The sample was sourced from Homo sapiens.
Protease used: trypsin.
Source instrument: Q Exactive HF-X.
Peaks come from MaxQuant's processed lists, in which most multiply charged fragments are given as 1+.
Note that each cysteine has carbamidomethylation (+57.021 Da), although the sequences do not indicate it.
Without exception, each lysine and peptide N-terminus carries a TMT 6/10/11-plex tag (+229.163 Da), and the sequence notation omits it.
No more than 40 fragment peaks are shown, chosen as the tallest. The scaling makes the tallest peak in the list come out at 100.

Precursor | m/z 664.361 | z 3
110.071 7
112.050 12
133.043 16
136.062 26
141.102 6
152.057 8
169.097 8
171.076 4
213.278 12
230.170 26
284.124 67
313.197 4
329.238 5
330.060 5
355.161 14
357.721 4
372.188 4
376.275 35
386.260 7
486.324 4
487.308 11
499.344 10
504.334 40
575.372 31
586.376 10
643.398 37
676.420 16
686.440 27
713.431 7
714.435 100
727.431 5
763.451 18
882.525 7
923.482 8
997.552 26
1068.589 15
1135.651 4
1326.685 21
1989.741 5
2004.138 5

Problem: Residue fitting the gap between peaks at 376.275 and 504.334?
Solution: The residue mass of glutamine (Q) is 128.059, which matches the gap of 128.059.

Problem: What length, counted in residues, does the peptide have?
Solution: 16 amino acid residues.

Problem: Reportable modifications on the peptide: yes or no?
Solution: No, nothing to report.

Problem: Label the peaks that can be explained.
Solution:
  133.04 imm C(cam)
  141.10 int. AP-28
  169.10 int. AP
  230.17 tag ion
  284.12 int. PAD
  329.24 b1
  355.16 int. APAD
  376.28 y1
  386.26 b2
  486.32 y2-18
  487.31 y2-17
  499.34 b3
  504.33 y2
  575.37 y3
  586.38 b4
  643.40 b5
  676.42 y4
  686.44 a6
  714.44 b6
  763.45 y5
  882.53 b8
  923.48 y6
  997.55 b9
  1068.59 b10

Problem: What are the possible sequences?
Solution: VGLSGAPADACSTAQK [near certain]

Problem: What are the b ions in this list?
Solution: b1, b2, b3, b4, b5, b6, b8, b9 and b10.